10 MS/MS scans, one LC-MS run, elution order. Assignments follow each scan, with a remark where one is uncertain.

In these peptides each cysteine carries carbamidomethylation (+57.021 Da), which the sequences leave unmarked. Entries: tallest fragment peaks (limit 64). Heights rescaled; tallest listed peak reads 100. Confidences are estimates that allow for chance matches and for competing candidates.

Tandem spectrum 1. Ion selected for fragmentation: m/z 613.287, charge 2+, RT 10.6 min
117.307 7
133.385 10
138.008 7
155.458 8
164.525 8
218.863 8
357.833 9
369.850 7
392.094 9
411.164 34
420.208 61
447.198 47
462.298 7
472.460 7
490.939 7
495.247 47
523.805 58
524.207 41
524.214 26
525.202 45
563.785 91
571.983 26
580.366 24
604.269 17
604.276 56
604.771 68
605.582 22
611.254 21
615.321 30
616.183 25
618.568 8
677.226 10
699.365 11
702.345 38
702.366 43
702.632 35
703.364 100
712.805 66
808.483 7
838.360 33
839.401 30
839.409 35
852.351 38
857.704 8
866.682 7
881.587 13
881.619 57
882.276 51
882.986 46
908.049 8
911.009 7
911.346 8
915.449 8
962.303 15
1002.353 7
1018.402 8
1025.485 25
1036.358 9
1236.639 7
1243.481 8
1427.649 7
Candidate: [+42.0106]-ASGEHSPGSGAAR, strong
Modifications: acetylation on the N-terminus
Protein's organism: Homo sapiens
Labelled peaks: {"y7+": 615.321, "y8+": 702.345, "y9+": 839.409, "y9++": 420.208, "y11+": 1025.485, "b5+": 524.207, "b9+": 852.351, "prec-H2O++": 604.276, "prec-NH3++": 604.771, "internal-SGEH": 411.164}

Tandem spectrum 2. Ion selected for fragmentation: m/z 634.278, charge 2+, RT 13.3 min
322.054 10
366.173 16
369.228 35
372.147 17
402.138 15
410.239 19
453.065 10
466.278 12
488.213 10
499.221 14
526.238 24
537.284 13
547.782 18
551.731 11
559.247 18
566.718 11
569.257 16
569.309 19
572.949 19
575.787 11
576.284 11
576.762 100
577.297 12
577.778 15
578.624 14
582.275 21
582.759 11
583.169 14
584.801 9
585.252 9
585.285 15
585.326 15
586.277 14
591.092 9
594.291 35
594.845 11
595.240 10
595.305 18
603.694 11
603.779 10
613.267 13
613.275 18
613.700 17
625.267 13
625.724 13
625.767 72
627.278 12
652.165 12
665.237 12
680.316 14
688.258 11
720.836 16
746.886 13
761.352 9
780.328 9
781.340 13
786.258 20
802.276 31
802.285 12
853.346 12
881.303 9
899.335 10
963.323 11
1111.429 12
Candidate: DTRDY[+79.9663]APPPR, very strong
Modifications: phosphorylation on Y5
Labelled peaks: {"y3+": 369.228, "y4+": 466.278, "y8++": 526.238, "y9++": 576.762, "b4+": 488.213, "b6+": 802.276, "b7+": 899.335, "b7-H2O+": 881.303, "prec-H3PO4++": 585.285, "prec-H2O++": 625.267, "prec-NH3++": 625.767}

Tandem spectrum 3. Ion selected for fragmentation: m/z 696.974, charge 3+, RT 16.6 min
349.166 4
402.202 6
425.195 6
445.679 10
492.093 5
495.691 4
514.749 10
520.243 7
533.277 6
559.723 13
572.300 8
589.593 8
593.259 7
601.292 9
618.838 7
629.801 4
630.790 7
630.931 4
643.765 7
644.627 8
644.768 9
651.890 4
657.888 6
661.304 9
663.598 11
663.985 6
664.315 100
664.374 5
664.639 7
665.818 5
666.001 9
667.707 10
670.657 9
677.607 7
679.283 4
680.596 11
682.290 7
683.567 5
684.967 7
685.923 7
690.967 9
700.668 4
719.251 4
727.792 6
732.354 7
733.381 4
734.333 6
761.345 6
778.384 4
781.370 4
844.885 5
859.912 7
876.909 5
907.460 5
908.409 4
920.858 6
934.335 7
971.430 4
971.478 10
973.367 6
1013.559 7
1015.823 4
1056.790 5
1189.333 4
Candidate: TGSRPSS[+79.9663]HGGGGPAAAEEEVR, weak; else TGSRPS[+79.9663]SHGGGGPAAAEEEVR, very weak; else TGS[+79.9663]RPSSHGGGGPAAAEEEVR, very weak
Protein's organism: Homo sapiens
Labelled peaks, assuming the first: {"y5+": 661.304, "y6+": 732.354, "y9+": 971.478, "y10++": 514.749, "b4+": 402.202, "b8++": 445.679, "b12++": 559.723, "b14++": 643.765, "b15++": 679.283, "b9-H3PO4++": 425.195, "b16-H3PO4++": 665.818, "prec-H3PO4+++": 664.315, "prec-H2O+++": 690.967}

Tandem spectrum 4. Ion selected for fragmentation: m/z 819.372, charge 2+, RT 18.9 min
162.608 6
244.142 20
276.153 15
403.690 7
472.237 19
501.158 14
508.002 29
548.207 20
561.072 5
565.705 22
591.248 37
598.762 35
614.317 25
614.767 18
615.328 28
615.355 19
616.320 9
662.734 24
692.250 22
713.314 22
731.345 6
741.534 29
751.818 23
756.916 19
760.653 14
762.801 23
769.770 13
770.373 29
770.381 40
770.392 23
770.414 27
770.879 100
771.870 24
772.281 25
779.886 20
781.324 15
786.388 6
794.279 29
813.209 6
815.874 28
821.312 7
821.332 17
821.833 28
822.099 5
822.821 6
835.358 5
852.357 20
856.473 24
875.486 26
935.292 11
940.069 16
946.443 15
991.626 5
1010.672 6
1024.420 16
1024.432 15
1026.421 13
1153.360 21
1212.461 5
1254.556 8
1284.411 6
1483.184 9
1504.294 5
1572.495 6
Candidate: GASLDGERAS[+79.9663]PEAAAR, weak
Labelled peaks: {"y6+": 614.317, "y7+": 781.324, "y8+": 852.357, "b8+": 786.388, "b10+": 1024.420, "prec-H3PO4++": 770.381}

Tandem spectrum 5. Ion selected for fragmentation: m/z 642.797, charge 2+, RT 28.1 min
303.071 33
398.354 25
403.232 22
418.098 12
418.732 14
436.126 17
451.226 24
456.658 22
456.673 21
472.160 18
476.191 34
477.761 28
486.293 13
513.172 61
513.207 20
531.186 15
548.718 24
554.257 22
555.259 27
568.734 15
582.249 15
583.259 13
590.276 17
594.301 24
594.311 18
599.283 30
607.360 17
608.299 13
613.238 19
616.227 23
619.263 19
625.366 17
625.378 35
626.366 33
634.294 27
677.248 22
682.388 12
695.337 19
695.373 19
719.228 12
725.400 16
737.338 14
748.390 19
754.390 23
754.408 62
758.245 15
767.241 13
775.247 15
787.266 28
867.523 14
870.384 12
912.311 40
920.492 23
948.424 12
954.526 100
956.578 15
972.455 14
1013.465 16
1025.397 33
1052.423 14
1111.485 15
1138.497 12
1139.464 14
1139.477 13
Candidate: SY[+79.9663]SIEDHIIK, very strong
Modifications: phosphorylation on Y2
Protein's organism: Homo sapiens
Labelled peaks: {"y5+": 625.366, "y6+": 754.408, "y8+": 954.526, "y8++": 477.761, "y9++": 599.283, "b3+": 418.098, "b4+": 531.186, "b6+": 775.247, "b7+": 912.311, "b7++": 456.658, "b8+": 1025.397, "b8++": 513.207, "b9+": 1138.497, "y5-H2O+": 607.360, "y9-H2O++": 590.276, "b4-H2O+": 513.172, "a2+": 303.071, "prec-NH3++": 634.294}

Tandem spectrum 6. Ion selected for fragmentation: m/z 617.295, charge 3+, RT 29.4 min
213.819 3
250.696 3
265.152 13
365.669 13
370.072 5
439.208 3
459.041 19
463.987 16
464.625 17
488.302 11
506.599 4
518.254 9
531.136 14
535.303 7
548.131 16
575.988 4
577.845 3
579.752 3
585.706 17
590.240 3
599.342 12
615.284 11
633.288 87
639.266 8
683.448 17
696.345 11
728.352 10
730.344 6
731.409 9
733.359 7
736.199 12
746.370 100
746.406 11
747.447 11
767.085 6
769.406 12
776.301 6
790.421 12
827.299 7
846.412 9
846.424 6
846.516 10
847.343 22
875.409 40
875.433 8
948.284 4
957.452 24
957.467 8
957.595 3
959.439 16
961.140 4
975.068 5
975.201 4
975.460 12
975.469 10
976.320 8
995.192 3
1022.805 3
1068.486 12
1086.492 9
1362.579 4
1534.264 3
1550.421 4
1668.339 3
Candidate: KPEYDLEEDDQEVLK, strong
Modifications: none
Protein's organism: Homo sapiens
Labelled peaks: {"y4+": 488.302, "y7+": 846.424, "y8+": 975.460, "b4+": 518.254, "b5+": 633.288, "b6+": 746.370, "b7+": 875.409, "b11+": 1362.579, "y5-NH3+": 599.342, "y8-H2O+": 957.452, "y9-H2O+": 1086.492, "b5-H2O+": 615.284, "b6-H2O+": 728.352}

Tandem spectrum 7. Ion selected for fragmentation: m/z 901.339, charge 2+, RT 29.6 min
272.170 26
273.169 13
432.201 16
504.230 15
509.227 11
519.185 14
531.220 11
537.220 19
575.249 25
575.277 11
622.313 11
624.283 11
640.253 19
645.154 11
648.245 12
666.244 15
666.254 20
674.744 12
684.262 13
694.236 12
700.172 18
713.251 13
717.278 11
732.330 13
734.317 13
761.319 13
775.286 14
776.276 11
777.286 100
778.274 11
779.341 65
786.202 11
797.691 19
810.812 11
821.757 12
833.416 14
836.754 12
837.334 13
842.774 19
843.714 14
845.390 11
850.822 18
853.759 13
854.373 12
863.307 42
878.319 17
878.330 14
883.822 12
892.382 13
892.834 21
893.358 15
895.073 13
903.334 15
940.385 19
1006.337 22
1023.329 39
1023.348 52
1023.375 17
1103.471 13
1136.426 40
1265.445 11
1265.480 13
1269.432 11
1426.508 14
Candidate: TFQCELCSY[+79.9663]TCPR, very strong
Modifications: phosphorylation on Y9
Protein's organism: Homo sapiens
Labelled peaks: {"y2+": 272.170, "y3+": 432.201, "y5+": 776.276, "y6+": 863.307, "y7+": 1023.348, "y8+": 1136.426, "y9+": 1265.480, "y10++": 713.251, "y11++": 777.286, "y12++": 850.822, "b4+": 537.220, "b5+": 666.254, "b6+": 779.341, "b9+": 1269.432, "b5-H2O+": 648.245, "b6-H2O+": 761.319, "prec-NH3++": 892.834, "internal-QCEL": 531.220}

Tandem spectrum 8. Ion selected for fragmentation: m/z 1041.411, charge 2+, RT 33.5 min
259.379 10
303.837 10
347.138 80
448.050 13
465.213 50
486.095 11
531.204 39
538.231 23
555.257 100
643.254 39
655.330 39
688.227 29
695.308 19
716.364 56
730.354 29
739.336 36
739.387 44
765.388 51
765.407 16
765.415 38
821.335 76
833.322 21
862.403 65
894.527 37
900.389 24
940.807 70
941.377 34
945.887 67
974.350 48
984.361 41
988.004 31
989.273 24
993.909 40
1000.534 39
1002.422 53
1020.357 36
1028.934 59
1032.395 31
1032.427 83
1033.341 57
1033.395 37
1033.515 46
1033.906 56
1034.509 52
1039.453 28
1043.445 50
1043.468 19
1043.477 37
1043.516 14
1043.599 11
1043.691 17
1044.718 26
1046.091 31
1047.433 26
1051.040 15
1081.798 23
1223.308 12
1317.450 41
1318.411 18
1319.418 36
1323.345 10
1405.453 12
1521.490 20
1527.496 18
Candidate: AMMSQS[+79.9663]GHEYDPINYMK, very weak; else AMMS[+79.9663]QSGHEYDPINYMK, very weak
Labelled peaks, assuming the first: {"y4+": 555.257, "y6+": 765.388, "y8+": 1043.477, "b11+": 1317.450, "y4-NH3+": 538.231, "y7-H2O+": 862.403, "b5-H2O+": 531.204, "b9-H3PO4+": 941.377, "prec-H2O++": 1032.395}

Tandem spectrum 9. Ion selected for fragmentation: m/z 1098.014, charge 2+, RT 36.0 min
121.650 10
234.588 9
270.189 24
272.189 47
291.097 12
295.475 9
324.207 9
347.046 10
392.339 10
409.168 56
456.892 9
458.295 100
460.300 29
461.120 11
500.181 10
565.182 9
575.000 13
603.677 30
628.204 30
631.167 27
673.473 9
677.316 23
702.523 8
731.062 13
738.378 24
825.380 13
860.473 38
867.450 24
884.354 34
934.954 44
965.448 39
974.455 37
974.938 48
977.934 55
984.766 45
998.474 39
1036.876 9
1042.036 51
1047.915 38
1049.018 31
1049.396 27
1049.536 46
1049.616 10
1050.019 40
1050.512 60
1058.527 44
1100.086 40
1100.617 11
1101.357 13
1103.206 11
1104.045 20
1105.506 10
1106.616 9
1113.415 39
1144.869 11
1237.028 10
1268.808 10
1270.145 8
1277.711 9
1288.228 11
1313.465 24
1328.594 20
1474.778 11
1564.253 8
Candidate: LREQYGLGPY[+79.9663]EAVT[+79.9663]PLTK, strong
Modifications: phosphorylation on Y10 and phosphorylation on T14
Protein's organism: Homo sapiens
Labelled peaks: {"y4+": 458.295, "y6+": 738.378, "b2+": 270.189, "b7+": 860.473, "b16++": 974.455, "b16-H2O++": 965.448, "prec-H3PO4++": 1049.018}

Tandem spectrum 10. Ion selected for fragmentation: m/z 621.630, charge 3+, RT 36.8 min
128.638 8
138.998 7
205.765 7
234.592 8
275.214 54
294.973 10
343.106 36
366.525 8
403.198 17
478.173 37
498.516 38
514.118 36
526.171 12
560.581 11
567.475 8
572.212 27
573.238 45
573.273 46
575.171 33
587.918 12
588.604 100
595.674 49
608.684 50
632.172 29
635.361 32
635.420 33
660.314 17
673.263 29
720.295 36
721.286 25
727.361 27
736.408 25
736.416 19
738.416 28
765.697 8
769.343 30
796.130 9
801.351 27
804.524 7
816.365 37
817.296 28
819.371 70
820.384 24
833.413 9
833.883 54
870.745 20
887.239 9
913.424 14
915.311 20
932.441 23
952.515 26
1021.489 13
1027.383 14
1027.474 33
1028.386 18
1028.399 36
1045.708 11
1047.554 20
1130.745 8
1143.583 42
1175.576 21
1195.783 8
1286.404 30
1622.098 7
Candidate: VPGGS[+79.9663]PLGVSLVY[+79.9663]SDKK, strong
Modifications: phosphorylation on S5 and phosphorylation on Y13
Protein's organism: Homo sapiens
Labelled peaks: {"y5+": 720.295, "y6+": 819.371, "y7+": 932.441, "y10+": 1175.576, "y15++": 833.883, "y16+++": 588.604, "b5+": 478.173, "b12+": 1143.583, "y6-H2O+": 801.351, "y16-H3PO4++": 833.413, "b10-H2O+": 913.424}

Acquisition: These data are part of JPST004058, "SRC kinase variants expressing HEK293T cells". Organism: Homo sapiens. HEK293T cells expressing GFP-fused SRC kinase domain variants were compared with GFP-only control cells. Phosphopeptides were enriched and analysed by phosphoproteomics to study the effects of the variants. Proteolysis: trypsin.